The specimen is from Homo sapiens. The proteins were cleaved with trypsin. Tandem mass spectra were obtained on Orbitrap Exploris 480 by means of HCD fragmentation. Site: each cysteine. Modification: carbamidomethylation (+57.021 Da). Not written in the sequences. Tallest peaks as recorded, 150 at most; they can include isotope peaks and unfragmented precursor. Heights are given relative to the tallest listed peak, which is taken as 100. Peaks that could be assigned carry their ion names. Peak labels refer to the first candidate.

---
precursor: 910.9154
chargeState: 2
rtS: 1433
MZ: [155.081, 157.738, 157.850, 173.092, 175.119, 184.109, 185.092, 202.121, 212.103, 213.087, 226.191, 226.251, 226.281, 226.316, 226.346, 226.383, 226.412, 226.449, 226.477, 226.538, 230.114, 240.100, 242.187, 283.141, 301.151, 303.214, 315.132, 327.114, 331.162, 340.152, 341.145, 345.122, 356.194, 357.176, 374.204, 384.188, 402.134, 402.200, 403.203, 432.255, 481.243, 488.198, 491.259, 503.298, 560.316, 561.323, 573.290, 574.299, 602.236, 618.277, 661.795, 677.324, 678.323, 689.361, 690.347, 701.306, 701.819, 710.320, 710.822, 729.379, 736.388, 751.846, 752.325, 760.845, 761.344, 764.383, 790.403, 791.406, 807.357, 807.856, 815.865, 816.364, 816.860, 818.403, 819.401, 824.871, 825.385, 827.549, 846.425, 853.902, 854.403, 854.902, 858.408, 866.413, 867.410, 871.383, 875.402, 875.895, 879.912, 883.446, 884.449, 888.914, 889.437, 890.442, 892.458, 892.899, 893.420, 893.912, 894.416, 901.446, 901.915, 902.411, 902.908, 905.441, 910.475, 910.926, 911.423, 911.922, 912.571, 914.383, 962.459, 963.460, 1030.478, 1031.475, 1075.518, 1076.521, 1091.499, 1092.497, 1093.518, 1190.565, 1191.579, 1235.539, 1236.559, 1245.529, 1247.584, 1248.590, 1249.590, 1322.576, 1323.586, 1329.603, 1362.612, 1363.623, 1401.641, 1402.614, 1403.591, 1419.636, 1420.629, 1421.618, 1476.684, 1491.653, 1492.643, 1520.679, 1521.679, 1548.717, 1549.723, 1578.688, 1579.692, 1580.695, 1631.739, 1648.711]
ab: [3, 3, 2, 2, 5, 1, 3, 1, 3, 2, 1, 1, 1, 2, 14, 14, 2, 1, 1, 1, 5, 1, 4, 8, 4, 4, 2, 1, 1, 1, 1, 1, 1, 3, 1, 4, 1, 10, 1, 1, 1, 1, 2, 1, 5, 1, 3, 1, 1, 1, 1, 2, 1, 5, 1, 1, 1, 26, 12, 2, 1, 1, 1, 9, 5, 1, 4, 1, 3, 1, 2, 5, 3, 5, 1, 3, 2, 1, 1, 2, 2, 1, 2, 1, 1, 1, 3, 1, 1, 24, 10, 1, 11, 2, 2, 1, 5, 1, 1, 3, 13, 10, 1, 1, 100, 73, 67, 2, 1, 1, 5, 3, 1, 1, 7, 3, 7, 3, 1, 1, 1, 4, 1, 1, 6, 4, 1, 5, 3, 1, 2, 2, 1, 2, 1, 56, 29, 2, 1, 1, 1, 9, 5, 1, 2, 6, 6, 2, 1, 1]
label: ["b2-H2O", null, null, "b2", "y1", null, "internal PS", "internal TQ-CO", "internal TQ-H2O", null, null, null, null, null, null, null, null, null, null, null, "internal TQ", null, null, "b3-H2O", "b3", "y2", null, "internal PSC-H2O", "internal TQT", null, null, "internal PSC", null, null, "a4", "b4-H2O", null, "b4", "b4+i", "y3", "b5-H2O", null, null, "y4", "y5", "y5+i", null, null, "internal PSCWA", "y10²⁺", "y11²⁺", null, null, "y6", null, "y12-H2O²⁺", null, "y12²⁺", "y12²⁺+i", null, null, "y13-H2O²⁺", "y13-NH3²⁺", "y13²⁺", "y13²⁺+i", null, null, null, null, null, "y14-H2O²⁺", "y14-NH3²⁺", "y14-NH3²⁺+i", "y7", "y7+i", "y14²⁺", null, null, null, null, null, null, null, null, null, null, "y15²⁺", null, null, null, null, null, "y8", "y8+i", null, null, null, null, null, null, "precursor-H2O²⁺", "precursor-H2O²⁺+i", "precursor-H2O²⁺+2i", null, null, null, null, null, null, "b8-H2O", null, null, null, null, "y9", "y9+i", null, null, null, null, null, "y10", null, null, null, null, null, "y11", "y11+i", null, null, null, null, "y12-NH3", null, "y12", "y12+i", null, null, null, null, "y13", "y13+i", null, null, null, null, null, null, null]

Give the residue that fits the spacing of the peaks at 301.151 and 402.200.
For a gap of 101.049, the match is threonine (T), with residue mass 101.048.

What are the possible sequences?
{"ATQTPSCWAEEGAEKR": 0.99}

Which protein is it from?
Glucocorticoid-induced transcript 1 protein (GLCCI1, Q86VQ1), residues 201 to 216.